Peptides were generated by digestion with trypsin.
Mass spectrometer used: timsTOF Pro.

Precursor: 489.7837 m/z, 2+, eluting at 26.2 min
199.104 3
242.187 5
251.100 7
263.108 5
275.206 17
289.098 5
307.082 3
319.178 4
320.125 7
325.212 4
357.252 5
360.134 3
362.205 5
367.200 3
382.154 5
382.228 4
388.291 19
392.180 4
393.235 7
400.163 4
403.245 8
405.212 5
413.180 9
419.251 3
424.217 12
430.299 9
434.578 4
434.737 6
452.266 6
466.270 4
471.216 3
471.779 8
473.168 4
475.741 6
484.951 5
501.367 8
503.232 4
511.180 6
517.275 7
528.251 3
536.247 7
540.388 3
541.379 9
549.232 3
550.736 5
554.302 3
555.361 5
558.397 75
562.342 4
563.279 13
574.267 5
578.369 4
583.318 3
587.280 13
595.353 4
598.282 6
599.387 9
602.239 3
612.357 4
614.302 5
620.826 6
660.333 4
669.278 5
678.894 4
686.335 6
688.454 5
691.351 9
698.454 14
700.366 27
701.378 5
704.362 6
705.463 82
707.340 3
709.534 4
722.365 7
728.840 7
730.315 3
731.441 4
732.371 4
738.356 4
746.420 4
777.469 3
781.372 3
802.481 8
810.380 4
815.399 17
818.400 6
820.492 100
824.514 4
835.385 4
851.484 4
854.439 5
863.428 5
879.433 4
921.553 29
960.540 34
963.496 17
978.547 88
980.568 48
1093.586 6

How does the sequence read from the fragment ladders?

Precursor m/z 489.7837 at 2+ works out to 977.553 Da neutral mass.

y ladder from the C-terminus, baseline water + proton = 19.018:
y2 275.206: +256.188 = a gap consistent with K + K
y3 388.291: +113.085 = L/I
y4 501.367: +113.076 = L/I
y5 558.397: +57.030 = G
y6 705.463: +147.066 = F
y7 820.492: +115.029 = D
y8 921.553: +101.061 = T
Whole peptide (MH+) minus the last y ion: 57.01 = G

These singly charged ions give only part of the sequence: GTDFGLL[256.188]. Read L as L or I.

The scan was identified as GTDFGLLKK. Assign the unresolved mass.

- KK: calculated 256.190, observed 256.188
The whole peptide comes to 977.555 Da, against 977.553 measured.

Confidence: firm, 99%
Annotation:
y2	275.206
int. DFG	320.125
y3	388.291
y8-H2O^2	452.266
y4	501.367
y5-NH3	541.379
y5	558.397
b7	704.362
y6	705.463
y7-H2O	802.481
y7	820.492
y8	921.553